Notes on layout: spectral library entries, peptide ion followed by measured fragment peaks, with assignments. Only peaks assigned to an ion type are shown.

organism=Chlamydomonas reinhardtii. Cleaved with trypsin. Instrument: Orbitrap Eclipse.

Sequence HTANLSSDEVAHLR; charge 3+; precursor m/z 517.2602
[175.071] 4 <internal SS>; [175.119] 16 <y1>; [186.087] 6 <internal AN>;
[213.134] 11 <y3^2>; [239.114] 25 <b2>; [245.077] 9 <internal DE>;
[248.653] 7 <y4^2>; [288.203] 18 <y2>; [298.187] 10 <y5^2>;
[303.653] 11 <b6-18^2>; [310.151] 4 <b3>; [312.658] 8 <b6^2>;
[353.703] 11 <y6-18^2>; [362.709] 5 <y6^2>; [406.184] 4 <b4-18>;
[420.222] 9 <y7^2>; [424.194] 30 <b4>; [425.262] 33 <y3>;
[463.738] 14 <y8^2>; [478.209] 4 <b9^2>; [496.299] 90 <y4>;
[507.255] 9 <y9^2>; [509.284] 5 <a5>; [511.259] 100 <prec-18^3>;
[519.268] 8 <b5-18>; [537.278] 30 <b5>; [595.367] 48 <y5>;
[606.299] 16 <b6-18>; [624.310] 14 <b6>; [656.335] 15 <y12^2>;
[693.331] 4 <b7-18>; [698.352] 4 <y13-17^2>; [706.399] 6 <y6-18>;
[706.859] 16 <y13^2>; [711.342] 6 <b7>; [724.410] 23 <y6>;
[808.358] 9 <b8-18>; [826.369] 20 <b8>; [839.436] 24 <y7>;
[908.457] 6 <y8-18>; [926.469] 27 <y8>; [927.420] 4 <a9>;
[937.400] 12 <b9-18>; [955.411] 31 <b9>; [1013.500] 28 <y9>;
[1054.480] 4 <b10>
P(correct): 99%